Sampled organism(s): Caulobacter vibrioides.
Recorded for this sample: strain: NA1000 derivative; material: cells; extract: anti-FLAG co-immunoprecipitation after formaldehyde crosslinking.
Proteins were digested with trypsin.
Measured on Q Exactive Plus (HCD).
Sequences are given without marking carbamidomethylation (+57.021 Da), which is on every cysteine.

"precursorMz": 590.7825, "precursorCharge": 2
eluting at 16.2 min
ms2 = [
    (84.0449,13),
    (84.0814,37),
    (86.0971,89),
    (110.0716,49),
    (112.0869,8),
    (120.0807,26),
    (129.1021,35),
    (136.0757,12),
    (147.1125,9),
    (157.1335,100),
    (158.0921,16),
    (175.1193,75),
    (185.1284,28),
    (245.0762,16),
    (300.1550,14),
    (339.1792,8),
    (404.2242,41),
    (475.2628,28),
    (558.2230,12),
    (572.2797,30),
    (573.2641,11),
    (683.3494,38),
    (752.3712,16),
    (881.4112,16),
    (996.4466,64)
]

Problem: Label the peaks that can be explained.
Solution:
175.1193 → y1
475.2628 → y4
752.3712 → y6
881.4112 → y7
996.4466 → y8
185.1284 → b2
300.1550 → b3
158.0921 → y1-NH3
157.1335 → a2
245.0762 → internal-DE
84.0449 → imm E-H2O
86.0971 → imm L/I
112.0869 → imm R-NH3
136.0757 → imm Y

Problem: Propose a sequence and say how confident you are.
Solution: ALDENYTQAR (prob. 99%)

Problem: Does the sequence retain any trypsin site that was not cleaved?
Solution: No missed cleavages.

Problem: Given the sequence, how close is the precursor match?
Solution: Calculated m/z: 590.7833; error: -1.3 ppm.